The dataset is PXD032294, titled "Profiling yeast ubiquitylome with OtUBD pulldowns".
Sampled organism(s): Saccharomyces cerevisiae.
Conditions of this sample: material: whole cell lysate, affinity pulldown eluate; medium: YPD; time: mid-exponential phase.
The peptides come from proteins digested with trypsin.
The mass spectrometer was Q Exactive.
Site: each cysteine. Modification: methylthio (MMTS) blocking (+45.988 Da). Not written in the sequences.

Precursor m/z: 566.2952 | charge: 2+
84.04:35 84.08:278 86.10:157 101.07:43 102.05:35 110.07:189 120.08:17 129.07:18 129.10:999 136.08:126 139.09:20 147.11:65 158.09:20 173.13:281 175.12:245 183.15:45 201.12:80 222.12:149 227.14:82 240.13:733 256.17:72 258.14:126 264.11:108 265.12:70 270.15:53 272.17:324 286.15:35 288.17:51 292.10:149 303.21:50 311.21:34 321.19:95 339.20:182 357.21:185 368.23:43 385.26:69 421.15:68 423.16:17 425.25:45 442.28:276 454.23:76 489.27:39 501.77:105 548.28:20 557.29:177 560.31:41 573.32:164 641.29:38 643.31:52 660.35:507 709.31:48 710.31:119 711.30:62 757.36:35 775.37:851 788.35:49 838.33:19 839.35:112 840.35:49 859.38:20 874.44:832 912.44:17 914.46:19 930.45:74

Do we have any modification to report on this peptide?
No, none.

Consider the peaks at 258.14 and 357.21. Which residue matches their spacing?
Here the gap is 99.07, a match for valine (V) with its residue mass of 99.07.

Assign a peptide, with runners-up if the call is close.
1. EKVDSMGPIR, firm

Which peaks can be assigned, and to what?
m/z 175.12: y1+ +R
m/z 385.26: y3+ +PI
m/z 442.28: y4+ +G
m/z 573.32: y5+ +M
m/z 660.35: y6+ +S
m/z 775.37: y7+ +D
m/z 874.44: y8+ +V
m/z 501.77: y9++ +K
m/z 258.14: b2+ +EK
m/z 357.21: b3+ +V
m/z 158.09: y1-NH3+
m/z 368.23: y3-NH3+
m/z 425.25: y4-NH3+
m/z 240.13: b2-H2O+
m/z 339.20: b3-H2O+
m/z 454.23: b4-H2O+
m/z 102.05: a1+
m/z 557.29: p-H2O++
m/z 84.04: imm. E-H2O
m/z 84.08: imm. K-NH3
m/z 86.10: imm. L/I

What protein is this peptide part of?
Chorismate synthase ARO2 (ARO2, P28777), residues 182 to 191.

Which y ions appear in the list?
y1, y3, y4, y5, y6, y7, y8 and y9.